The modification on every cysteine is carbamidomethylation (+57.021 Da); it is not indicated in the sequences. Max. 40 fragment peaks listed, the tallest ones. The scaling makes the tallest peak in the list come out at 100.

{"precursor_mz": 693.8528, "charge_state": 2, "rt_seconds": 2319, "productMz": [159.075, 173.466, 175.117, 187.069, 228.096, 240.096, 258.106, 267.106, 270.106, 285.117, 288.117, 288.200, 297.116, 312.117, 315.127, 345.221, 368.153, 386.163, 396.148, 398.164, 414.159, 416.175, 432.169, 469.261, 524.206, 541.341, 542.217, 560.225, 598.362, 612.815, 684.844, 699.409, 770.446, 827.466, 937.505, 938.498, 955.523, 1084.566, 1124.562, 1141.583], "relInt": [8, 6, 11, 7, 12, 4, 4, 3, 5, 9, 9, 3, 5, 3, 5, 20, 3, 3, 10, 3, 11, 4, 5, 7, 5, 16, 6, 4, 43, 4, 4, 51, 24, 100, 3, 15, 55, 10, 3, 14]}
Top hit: GSTGEQGATGPVGLR
Probability: 99%
Precursor mass error: +0.8 ppm
Cleavages seen: 11 of 14
Measured neutral mass: 1385.691 Da
Order taken from the database: G1-T3, P11-V12
Ions assigned:
y9: 827.47
y10: 955.52
y7: 699.41
y6: 598.36
y8: 770.45
y3: 345.22
y5: 541.34
y10-NH3: 938.50
y12: 1141.58
b3-H2O: 228.10
b5-H2O: 414.16
y1: 175.12
y11: 1084.57
b4-H2O: 285.12
TGE internal: 288.12
TG internal: 159.08
GE internal: 187.07
y10-H2O 2+: 469.26
b6-H2O: 542.22
TGE-H2O internal: 270.11
b5: 432.17
GEQ-H2O internal: 297.12
GEQ internal: 315.13
TGEQ internal: 416.18
y13-H2O 2+: 612.82
b6: 560.23
EQ internal: 258.11
EQ-H2O internal: 240.10
prec-H2O 2+: 684.84
y2: 288.20
y10-H2O: 937.51
EQGA internal: 386.16
y12-NH3: 1124.56

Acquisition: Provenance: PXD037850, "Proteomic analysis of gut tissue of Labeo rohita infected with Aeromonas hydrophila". Organism: Labeo rohita. Sample conditions: material: intestine tissue; treatment: vehicle (PBS injection); time: 48 hours post infection. Digestion protease: trypsin. MS/MS on Orbitrap Fusion, fragmentation by HCD.